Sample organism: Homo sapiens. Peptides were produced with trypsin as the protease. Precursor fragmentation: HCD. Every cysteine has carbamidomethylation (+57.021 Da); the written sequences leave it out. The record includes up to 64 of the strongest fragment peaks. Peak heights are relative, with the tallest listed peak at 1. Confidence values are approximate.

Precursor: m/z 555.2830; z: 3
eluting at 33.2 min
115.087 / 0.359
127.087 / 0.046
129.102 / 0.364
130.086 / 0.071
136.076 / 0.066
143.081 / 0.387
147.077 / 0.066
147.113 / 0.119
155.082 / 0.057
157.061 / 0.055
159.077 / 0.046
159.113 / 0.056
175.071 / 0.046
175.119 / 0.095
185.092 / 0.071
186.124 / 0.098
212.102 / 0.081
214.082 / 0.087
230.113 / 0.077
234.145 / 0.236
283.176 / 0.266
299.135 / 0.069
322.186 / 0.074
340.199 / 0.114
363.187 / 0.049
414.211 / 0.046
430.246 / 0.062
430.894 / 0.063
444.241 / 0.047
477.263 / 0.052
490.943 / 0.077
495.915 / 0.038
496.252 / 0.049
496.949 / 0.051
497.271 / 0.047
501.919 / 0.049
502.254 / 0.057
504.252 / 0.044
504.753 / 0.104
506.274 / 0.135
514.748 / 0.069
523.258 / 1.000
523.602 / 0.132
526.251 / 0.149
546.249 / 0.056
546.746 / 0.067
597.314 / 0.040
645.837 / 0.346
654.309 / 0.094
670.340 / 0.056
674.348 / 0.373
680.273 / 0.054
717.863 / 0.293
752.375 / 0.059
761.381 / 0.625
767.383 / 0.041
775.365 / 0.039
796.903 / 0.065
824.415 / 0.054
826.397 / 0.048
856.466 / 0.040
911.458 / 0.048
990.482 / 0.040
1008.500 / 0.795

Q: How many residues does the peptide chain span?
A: Number of residues: 17.

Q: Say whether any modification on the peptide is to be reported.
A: No modification to report.

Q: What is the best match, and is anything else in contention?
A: AASSGPGKPSGLQYESK
ID confidence: 0.99

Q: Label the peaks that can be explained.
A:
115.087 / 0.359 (a_2)
127.087 / 0.046 (internal-GP-CO)
129.102 / 0.364 (y_1-H2O)
130.086 / 0.071 (y_1-NH3)
136.076 / 0.066 (immonium Y)
143.081 / 0.387 (b_2)
147.077 / 0.066 (internal-SS-CO)
147.113 / 0.119 (y_1)
155.082 / 0.057 (internal-GP)
157.061 / 0.055 (internal-SS-H2O)
159.077 / 0.046 (internal-AS)
159.113 / 0.056 (?)
175.071 / 0.046 (internal-SS)
175.119 / 0.095 (?)
185.092 / 0.071 (internal-PS)
186.124 / 0.098 (internal-GK)
212.102 / 0.081 (b_3-H2O)
214.082 / 0.087 (?)
230.113 / 0.077 (b_3)
234.145 / 0.236 (y_2)
283.176 / 0.266 (internal-PGK)
299.135 / 0.069 (b_4-H2O)
322.186 / 0.074 (?)
340.199 / 0.114 (internal-GPGK)
363.187 / 0.049 (y_3)
414.211 / 0.046 (?)
430.246 / 0.062 (?)
430.894 / 0.063 (?)
444.241 / 0.047 (?)
477.263 / 0.052 (?)
490.943 / 0.077 (?)
495.915 / 0.038 (?)
496.252 / 0.049 (?)
496.949 / 0.051 (?)
497.271 / 0.047 (?)
501.919 / 0.049 (?)
502.254 / 0.057 (?)
504.252 / 0.044 (?)
504.753 / 0.104 (y_9 2+)
506.274 / 0.135 (?)
514.748 / 0.069 (?)
523.258 / 1.000 (?)
523.602 / 0.132 (?)
526.251 / 0.149 (y_4)
546.249 / 0.056 (?)
546.746 / 0.067 (?)
597.314 / 0.040 (y_11 2+)
645.837 / 0.346 (y_12 2+)
654.309 / 0.094 (y_5)
670.340 / 0.056 (?)
674.348 / 0.373 (y_13 2+)
680.273 / 0.054 (?)
717.863 / 0.293 (y_14 2+)
752.375 / 0.059 (y_15-H2O 2+)
761.381 / 0.625 (y_15 2+)
767.383 / 0.041 (?)
775.365 / 0.039 (?)
796.903 / 0.065 (y_16 2+)
824.415 / 0.054 (y_7)
826.397 / 0.048 (?)
856.466 / 0.040 (?)
911.458 / 0.048 (?)
990.482 / 0.040 (y_9-H2O)
1008.500 / 0.795 (y_9)

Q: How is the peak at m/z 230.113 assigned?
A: m/z: 230.113 | Ion: b_3 | Description: the first 3 residues (AAS), charge 1+

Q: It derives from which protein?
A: BRD4-interacting chromatin-remodeling complex-associated protein (BICRA, Q9NZM4), residues 1050 to 1066.